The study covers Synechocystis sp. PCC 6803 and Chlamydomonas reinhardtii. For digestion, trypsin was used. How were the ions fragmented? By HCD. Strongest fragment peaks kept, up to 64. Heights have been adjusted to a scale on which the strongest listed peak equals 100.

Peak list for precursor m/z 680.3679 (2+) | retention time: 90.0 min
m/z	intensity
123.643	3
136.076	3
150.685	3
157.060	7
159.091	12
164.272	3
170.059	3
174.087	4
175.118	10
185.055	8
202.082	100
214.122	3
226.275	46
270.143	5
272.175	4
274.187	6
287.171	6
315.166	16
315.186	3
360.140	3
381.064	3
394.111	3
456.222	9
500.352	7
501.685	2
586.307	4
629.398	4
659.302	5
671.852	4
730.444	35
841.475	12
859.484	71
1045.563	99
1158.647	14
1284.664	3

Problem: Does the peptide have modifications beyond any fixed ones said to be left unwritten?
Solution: Modifications to report: none.

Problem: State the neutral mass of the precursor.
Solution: The expression (m/z − 1.00728) × 2 evaluates to 1358.721 Da.

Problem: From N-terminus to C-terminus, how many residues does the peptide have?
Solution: 11 amino acid residues.

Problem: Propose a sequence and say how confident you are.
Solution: SNIWETELIVR
Confidence in the match: 0.99

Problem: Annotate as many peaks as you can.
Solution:
| m/z | ion |
|---|---|
| 202.082 | b2 |
| 1045.563 | y8 |
| 859.484 | y7 |
| 730.444 | y6 |
| 315.166 | b3 |
| 1158.647 | y9 |
| 159.091 | Imm-W |
| 841.475 | y7-18 |
| 175.118 | y1 |
| 185.055 | b2-17 |
| 500.352 | y4 |
| 287.171 | a3 |
| 274.187 | y2 |
| 671.852 | p-17^2+ |
| 629.398 | y5 |
| 174.087 | a2 |
| 360.140 | internal ETE |

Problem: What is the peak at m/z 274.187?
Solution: m/z 274.187 is identified as y2, representing the last 2 residues (VR), charge 1+.

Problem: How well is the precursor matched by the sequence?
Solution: The deviation from the calculated m/z of 680.3670 is +1.3 ppm.